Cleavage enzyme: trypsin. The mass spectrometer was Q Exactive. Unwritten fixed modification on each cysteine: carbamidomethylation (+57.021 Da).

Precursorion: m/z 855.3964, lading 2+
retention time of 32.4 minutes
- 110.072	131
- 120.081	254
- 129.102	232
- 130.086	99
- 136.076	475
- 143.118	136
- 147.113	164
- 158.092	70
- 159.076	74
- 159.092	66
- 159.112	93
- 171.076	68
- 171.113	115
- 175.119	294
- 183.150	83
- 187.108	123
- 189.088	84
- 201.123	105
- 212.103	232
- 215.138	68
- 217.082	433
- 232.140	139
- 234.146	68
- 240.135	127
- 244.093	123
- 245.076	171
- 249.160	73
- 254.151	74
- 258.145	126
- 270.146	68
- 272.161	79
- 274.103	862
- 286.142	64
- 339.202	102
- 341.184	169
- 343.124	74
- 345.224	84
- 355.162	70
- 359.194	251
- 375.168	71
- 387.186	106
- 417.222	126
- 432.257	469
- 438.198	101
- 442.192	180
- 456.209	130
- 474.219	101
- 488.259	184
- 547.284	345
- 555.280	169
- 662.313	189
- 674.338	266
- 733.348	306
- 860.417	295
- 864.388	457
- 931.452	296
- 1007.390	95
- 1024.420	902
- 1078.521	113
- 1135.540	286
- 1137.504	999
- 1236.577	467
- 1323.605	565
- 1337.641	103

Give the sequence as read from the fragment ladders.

The precursor at m/z 855.3964 with charge 2+ has a neutral mass of 1708.778 Da.

The y-ion series, read from the C-terminus, with a start of 19.018 (water plus a proton):
y1 175.119: +156.101 = R
y2 232.140: +57.021 = G
y3 345.224: +113.084 = L/I
y4 432.257: +87.033 = S
y5 547.284: +115.027 = D
y6 662.313: +115.029 = D
y7 733.348: +71.035 = A
y8 864.388: +131.040 = M
y9 1024.420: +160.032 = C(+57.02)
y10 1137.504: +113.084 = L/I
y11 1236.577: +99.073 = V
y12 1323.605: +87.028 = S
Intact peptide (MH+) less the final y ion: 386.18 = an unread stretch

In the b series, reading runs from the N-terminus and begins at a proton (1.007):
b2 217.082: +216.075 = a gap that fits D + T, or E + S (order open)
b3 274.103: +57.021 = G
b4 387.186: +113.083 = L/I
b5 474.219: +87.033 = S

These singly charged ions give only part of the sequence: [216.075 Da]GLSVLCMADDSLGR. I and L are not distinguished.

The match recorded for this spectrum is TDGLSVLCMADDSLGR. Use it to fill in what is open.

Gap 216.075 -> TD (216.075)
The whole peptide comes to 1708.776 Da, against 1708.778 measured.

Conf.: high
Fragment ions: y10 = 1137.50, y9 = 1024.42, b3 = 274.10, y12 = 1323.61, y4 = 432.26, y11 = 1236.58, y8 = 864.39, b2 = 217.08, y5 = 547.28, y7 = 733.35, y1 = 175.12, a4 = 359.19, y6 = 662.31, b6-H2O = 555.28, y2 = 232.14, int(GL-CO) = 143.12, b5-H2O = 456.21, int(GLS-H2O) = 240.14, int(GLS) = 258.15, int(SV) = 187.11, int(GL) = 171.11, b4 = 387.19, int(LS) = 201.12, b5 = 474.22, y9-NH3 = 1007.39, int(SV-CO) = 159.11, a2 = 189.09, y3 = 345.22, y1-NH3 = 158.09, int(DGL) = 286.14